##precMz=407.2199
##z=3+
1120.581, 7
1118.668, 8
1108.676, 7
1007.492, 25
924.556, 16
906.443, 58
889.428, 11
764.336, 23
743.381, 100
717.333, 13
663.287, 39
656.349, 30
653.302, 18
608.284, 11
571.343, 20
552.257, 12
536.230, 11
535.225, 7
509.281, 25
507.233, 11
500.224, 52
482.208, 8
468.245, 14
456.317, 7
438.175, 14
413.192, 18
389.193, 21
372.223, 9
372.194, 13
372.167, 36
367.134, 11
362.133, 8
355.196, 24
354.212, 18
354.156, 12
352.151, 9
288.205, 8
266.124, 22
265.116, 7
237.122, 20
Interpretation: VLTYSFHQPK
Confidence: 99%
Mods: none; Calculated mass: 1218.6397 Da; Precursor mass error: -1.5 ppm; Explained intensity: 57%; Backbone bonds with an ion: 7 of 9; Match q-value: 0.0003; Species: Mus musculus; Neutral mass: 1218.638 Da; Peptide ends: one end was not made by the enzyme; Order not fixed by the main ion series: Q8-K10
Assignments:
| m/z | ion |
|---|---|
| 352.15 | int(TYS) |
| 354.16 | int(SFH-H2O) |
| 354.21 | y3-H2O |
| 355.20 | y3-NH3 |
| 372.17 | int(SFH) |
| 372.19 | y6++ |
| 372.22 | y3 |
| 413.19 | int(FHQ) |
| 500.22 | int(SFHQ) |
| 509.28 | y4 |
| 535.23 | int(YSFH) |
| 656.35 | y5 |
| 743.38 | y6 |
| 906.44 | y7 |
| 1007.49 | y8 |
| 1120.58 | y9 |

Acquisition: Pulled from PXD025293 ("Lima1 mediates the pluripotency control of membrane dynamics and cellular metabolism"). Sample organism: Mus musculus. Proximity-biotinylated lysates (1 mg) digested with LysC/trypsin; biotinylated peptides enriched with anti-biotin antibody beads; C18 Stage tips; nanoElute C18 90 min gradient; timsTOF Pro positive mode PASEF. Sample details: treatment: proximity-dependent biotinylation of Lima1 interactors; extract: anti-biotin antibody enrichment of biotinylated peptides. The digest was prepared with trypsin. Data acquired on timsTOF Pro. Processing: isotope clusters collapsed and converted to charge 1; other peaks left as measured.